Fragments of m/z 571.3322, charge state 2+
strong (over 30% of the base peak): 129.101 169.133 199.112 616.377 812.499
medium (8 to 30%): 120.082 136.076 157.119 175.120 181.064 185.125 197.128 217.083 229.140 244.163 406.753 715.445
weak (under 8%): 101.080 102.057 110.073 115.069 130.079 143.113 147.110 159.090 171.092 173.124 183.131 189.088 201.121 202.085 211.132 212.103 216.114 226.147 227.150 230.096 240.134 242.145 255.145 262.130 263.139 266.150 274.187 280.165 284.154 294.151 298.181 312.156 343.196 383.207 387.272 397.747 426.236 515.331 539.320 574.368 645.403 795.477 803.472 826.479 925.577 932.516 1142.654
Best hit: ESIPVTQLVR - almost certain, 99%
Modifications: none; Formula: C50H88N14O16; Theoretical neutral mass: 1140.6503 Da; Precursor error: -0.4 ppm; Explained intensity: 50%; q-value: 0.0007; Observed mass: 1140.650 Da
Ion assignments:
y1+ 175.120
y2+ 274.187
y3+ 387.272
y4+ 515.331
y5+ 616.377
y6+ 715.445
y7+ 812.499
y7++ 406.753
y8+ 925.577
b2+ 217.083
y7-NH3+ 795.477
y7-H2O++ 397.747
b3-H2O+ 312.156
a2+ 189.088
internal PV-CO 169.133
internal PV 197.128
internal TQL 343.196
internal PVTQ 426.236
internal PVTQL 539.320

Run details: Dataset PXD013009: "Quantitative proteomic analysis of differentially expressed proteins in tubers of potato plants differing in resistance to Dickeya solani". Sample organism: Solanum tuberosum. The protease here was trypsin. The instrument was Q Exactive.